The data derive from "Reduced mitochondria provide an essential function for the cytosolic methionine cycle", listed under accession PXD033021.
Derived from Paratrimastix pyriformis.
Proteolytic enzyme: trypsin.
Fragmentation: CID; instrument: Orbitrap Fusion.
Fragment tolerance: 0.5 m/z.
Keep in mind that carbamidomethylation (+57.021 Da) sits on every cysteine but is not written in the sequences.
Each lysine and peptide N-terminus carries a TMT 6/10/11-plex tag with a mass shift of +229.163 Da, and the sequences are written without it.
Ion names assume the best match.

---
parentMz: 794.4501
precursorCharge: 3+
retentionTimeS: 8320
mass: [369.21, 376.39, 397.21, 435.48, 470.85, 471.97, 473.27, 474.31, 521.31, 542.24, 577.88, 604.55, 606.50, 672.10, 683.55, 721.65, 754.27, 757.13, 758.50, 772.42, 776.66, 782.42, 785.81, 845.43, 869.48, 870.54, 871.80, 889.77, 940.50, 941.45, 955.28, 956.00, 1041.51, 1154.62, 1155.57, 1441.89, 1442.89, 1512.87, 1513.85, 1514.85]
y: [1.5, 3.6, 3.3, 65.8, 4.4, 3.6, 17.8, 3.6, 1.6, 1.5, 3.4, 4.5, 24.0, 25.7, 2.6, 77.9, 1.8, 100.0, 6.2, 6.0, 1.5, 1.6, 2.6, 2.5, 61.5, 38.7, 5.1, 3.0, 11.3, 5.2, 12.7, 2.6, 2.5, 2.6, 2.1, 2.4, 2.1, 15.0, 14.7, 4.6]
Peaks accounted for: 376.39 = y_1 +K, 473.27 = y_2 +P, 772.42 = y_5 +PAM, 869.48 = y_6 +P, 435.48 = y_6(2+), 940.50 = y_7 +A, 470.85 = y_7(2+), 542.24 = b_4, 845.43 = b_7 +STD, 1041.51 = b_9 +PV, 1154.62 = b_10 +L, 577.88 = b_10(2+), 606.50 = b_11(2+) +G, 672.10 = b_12(2+) +M, 1441.89 = b_13 +V, 721.65 = b_13(2+), 1512.87 = b_14 +A, 757.13 = b_14(2+), 955.28 = b_18(2+), 474.31 = y_2 M+1, 870.54 = y_6 M+1, 941.45 = y_7 M+1, 1155.57 = b_10 M+1, 1442.89 = b_13 M+1, 1513.85 = b_14 M+1
Call: GAALSTDPVLGMVAPPAMPK (0.99)
PTMs: only the fixed ones; Elemental formula: C101[13C]8H183N23[15N]2O29S2; Precursor error: +0.9 ppm; Matched intensity: 92%; Cleavages seen: 11 of 19; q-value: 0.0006; Species: Paratrimastix pyriformis; Order not fixed by the main ion series: G1-L4, S5-D7, P8-V9, P16-M18